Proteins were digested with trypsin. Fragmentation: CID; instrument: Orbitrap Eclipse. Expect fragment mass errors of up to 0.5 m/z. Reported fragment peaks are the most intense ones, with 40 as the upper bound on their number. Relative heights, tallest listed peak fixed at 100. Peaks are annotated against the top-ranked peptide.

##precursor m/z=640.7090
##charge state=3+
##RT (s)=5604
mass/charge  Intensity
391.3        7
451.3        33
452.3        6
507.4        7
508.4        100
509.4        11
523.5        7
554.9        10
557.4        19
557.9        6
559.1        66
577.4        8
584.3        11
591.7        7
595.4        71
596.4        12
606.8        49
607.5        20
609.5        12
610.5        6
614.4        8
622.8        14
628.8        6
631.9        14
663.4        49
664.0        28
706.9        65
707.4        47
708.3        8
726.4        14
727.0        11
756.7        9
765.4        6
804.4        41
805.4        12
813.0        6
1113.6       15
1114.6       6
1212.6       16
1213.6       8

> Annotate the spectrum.
451.3: y1, 508.4: y2, 595.4: y3, 559.1: y8++, 765.4: y12++, 391.3: b3, 804.4: b7, 1113.6: b10, 557.4: b10++, 1212.6: b11, 606.8: b11++, 663.4: b12++, 706.9: b13++, 577.4: y3-H2O, 756.7: y12-H2O++, 813.0: y13-H2O++, 726.4: b14-H2O++, 452.3: y1 M+1, 509.4: y2 M+1, 596.4: y3 M+1, 805.4: b7 M+1, 1114.6: b10 M+1, 1213.6: b11 M+1

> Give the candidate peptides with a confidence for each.
NYIDQGIPLVVLSGK(tmtpro)
Assignment confidence: secure